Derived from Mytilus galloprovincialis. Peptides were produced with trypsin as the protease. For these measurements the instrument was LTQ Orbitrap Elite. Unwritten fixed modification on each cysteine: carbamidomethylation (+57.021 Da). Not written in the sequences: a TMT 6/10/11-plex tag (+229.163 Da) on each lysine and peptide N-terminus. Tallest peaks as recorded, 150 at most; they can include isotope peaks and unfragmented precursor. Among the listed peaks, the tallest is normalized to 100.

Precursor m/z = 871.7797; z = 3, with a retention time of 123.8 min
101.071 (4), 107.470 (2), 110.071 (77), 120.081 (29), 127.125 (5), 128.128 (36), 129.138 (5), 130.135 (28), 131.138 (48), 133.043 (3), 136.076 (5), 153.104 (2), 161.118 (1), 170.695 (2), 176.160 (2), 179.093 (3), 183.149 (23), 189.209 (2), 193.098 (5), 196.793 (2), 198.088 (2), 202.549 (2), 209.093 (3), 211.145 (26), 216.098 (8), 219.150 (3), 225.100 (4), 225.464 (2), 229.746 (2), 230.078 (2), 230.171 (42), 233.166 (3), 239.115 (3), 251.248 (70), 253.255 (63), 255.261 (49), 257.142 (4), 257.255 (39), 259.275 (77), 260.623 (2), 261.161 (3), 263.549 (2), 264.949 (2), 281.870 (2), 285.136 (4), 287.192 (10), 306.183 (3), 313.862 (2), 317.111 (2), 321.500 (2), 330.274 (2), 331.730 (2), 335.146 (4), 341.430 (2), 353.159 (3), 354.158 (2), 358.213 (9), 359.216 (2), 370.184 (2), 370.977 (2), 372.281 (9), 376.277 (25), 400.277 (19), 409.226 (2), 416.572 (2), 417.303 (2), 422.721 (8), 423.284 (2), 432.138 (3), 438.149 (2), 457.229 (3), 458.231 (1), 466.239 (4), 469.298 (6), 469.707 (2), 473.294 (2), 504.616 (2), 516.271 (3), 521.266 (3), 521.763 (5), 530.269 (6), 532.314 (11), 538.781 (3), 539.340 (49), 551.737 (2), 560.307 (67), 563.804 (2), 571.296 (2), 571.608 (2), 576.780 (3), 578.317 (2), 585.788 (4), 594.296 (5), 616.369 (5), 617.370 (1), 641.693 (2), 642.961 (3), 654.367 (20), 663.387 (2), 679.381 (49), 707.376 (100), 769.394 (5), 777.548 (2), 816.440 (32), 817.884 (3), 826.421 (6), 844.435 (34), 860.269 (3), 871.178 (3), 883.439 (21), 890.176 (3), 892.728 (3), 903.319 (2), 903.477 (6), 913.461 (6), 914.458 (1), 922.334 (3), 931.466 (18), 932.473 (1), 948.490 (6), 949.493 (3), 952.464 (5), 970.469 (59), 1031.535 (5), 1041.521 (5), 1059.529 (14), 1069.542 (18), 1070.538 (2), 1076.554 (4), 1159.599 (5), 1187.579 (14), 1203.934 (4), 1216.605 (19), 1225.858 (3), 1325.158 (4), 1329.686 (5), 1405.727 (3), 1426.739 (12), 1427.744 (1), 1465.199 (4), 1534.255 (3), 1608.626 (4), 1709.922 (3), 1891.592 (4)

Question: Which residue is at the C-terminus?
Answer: The residue is lysine (K).

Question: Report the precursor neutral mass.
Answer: In daltons, 2612.317, from (m/z − 1.00728) × 3.

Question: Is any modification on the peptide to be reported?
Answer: No modifications to list.

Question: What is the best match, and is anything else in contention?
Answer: GICFHSQQPLFVSGGDDYK
P(correct): 99%

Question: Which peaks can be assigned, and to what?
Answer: 376.277 y1; 539.340 y2; 654.367 y3; 769.394 y4; 826.421 y5; 883.439 y6; 970.469 y7; 1069.542 y8; 1216.605 y9; 1329.686 y10; 1426.739 y11; 287.192 b1; 400.277 b2; 560.307 b3; 707.376 b4; 844.435 b5; 422.721 b5++; 931.466 b6; 466.239 b6++; 1059.529 b7; 530.269 b7++; 1187.579 b8; 594.296 b8++; 952.464 y7-H2O; 913.461 b6-H2O; 457.229 b6-H2O++; 1041.521 b7-H2O; 521.266 b7-H2O++; 585.788 b8-NH3++; 372.281 a2; 532.314 a3; 679.381 a4; 816.440 a5; 903.477 a6; 1031.535 a7; 183.149 int(PL-CO); 198.088 int(SQ-H2O); 211.145 int(PL); 216.098 int(SQ); 225.100 int(HS); 230.078 int(GGD); 233.166 int(LF-CO); 257.142 int(FH-CO); 261.161 int(LF); 285.136 int(FH); 317.111 int(SGGD); 335.146 int(HSQ-H2O); 353.159 int(HSQ); 358.213 int(PLF); 101.071 immonium Q; 110.071 immonium H; 120.081 immonium F; 133.043 immonium C(cam); 136.076 immonium Y; 230.171 intact tag; 127.125 tag reporter; 128.128 tag reporter; 129.138 tag reporter; 130.135 tag reporter; 131.138 tag reporter; 359.216 int(PLF) 13C; 914.458 b6-H2O 13C; 932.473 b6 13C; 1070.538 y8 13C; 1427.744 y11 13C

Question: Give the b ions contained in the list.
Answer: b1, b2, b3, b4, b5, b6, b7 and b8.

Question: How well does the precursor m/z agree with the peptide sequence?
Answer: Using the theoretical m/z of 871.7772, one obtains an error of +2.8 ppm.